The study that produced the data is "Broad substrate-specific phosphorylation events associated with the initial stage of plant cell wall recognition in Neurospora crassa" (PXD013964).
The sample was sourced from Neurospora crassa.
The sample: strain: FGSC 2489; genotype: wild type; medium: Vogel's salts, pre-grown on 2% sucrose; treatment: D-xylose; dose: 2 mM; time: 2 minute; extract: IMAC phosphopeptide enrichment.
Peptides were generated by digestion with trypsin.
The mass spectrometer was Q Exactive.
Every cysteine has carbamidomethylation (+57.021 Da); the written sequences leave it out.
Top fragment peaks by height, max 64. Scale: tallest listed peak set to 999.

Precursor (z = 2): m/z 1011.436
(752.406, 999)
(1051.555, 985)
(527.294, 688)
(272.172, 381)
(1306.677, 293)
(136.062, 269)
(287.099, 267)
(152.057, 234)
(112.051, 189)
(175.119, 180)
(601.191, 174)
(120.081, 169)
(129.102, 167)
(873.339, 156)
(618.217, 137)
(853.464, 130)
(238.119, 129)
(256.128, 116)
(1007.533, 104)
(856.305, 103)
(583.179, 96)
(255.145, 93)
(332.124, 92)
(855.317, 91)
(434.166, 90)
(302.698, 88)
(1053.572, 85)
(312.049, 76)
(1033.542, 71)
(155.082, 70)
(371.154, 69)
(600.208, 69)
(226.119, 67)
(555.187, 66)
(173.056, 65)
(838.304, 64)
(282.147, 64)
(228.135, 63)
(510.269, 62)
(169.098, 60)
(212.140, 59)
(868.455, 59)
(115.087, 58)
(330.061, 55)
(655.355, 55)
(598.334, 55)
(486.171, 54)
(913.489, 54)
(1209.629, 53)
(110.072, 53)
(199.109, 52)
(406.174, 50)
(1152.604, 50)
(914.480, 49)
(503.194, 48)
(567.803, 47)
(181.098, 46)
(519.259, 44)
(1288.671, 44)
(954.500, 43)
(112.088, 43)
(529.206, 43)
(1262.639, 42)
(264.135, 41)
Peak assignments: imm R-NH3 112.088, imm F 120.081, int PG 155.082, int AP 169.098, b2 173.056, y1 175.119, int TP-H2O 181.098, int TP 199.109, int PGA 226.119, int PGT-H2O 238.119, y2-NH3 255.145, int PGT 256.128, y2 272.172, b3 287.099, int DPGT 371.154, a4 406.174, b4 434.166, b5-H3PO4 503.194, y5-NH3 510.269, y5 527.294, y12-H2O^2 567.803, y6 598.334, b6-H3PO4 618.217, y7 655.355, y8 752.406, b9-H3PO4 873.339, y10 954.500, y11-H2O 1033.542, y11 1051.555, y12 1152.604, y13 1209.629, y14-H2O 1288.671, y14 1306.677
Ranked matches:
#1 DGNFS[Phospho]DPGTPTTPGAPGTPR: 99%
PTMs: phosphorylation on S5
Theoretical neutral mass: 2020.8528 Da
Protein: Extracellular mutant protein 11 C-terminal domain-containing protein (NCU08826, Q7S8Y9)
Organism: Neurospora crassa
Neutral mass: 2020.857 Da